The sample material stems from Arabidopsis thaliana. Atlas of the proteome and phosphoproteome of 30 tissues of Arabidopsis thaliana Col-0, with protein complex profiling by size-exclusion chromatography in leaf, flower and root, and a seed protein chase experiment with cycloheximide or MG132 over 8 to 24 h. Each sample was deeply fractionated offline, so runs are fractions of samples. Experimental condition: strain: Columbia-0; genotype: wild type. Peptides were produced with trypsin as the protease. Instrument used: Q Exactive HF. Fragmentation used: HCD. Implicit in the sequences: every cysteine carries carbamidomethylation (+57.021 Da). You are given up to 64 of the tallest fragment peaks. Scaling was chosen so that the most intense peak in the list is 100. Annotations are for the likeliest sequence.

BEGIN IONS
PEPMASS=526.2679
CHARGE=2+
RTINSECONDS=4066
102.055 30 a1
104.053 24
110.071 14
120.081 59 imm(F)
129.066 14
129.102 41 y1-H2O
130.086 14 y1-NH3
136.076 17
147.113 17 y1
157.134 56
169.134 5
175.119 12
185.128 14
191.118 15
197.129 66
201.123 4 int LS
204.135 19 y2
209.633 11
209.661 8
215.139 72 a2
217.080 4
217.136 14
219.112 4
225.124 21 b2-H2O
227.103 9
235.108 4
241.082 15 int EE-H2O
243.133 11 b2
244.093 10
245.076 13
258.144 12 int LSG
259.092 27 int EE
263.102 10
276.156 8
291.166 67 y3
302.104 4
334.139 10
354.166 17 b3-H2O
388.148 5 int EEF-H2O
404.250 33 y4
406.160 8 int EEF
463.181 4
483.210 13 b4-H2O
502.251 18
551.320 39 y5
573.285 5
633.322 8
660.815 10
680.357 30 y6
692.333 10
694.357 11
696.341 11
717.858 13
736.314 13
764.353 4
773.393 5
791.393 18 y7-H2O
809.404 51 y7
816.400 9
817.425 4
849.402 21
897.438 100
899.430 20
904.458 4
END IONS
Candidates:
1. EIEEFLSGK - secure, 99%
Calculated monoisotopic mass: 1050.5233 Da
Error: -2.0 ppm
Explained intensity: 50%
Precursor neutral mass: 1050.521 Da
Residues the ladder does not order: E1-I2